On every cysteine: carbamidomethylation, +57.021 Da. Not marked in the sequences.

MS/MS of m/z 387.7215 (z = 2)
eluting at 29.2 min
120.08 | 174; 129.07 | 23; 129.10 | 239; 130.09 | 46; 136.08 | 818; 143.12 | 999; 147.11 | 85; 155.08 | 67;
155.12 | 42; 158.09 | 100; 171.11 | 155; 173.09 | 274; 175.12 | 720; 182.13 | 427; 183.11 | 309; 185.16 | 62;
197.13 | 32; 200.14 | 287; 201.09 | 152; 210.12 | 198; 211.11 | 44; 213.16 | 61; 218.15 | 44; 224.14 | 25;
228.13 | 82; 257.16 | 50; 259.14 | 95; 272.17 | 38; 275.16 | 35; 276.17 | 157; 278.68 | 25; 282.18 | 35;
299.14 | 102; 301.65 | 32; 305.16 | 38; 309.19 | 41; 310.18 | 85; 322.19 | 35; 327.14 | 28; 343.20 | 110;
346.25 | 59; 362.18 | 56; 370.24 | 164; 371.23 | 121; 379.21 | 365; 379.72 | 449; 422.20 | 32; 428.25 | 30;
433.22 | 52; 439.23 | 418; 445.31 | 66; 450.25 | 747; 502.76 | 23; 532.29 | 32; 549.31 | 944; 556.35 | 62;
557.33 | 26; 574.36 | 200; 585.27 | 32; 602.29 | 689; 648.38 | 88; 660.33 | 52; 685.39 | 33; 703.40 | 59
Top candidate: AEEVKAK
Match confidence: high
Mods: none
Elemental formula: C33H59N9O12
Monoisotopic mass: 773.4283 Da
Matched intensity: 19%
Bonds covered: 6 of 6
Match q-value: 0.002
Protein: Apolipoprotein A-I (LOC127362115, A0A8P4GDQ8)
Location: 242-248
Species: Dicentrarchus labrax
Measured neutral mass: 773.428 Da
Order not shown by the fragments: none
What each peak is: 129.10 (y1-H2O), 130.09 (y1-NH3), 147.11 (y1), 173.09 (a2), 200.14 (y2-H2O), 201.09 (b2), 218.15 (y2), 278.68 (y5-H2O^2+), 343.20 (y6-H2O^2+), 346.25 (y3), 379.21 (parent-NH3^2+), 445.31 (y4), 556.35 (y5-H2O), 557.33 (y5-NH3), 574.36 (y5), 685.39 (y6-H2O), 703.40 (y6)

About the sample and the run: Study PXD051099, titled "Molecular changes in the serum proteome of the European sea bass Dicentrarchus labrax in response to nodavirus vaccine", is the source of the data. Organism(s): Dicentrarchus labrax. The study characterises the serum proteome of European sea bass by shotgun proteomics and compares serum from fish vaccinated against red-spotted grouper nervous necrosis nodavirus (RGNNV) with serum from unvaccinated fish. Sample conditions: material: blood serum. Protein digestion was performed with trypsin. Mass spectrometer: Orbitrap Exploris 480.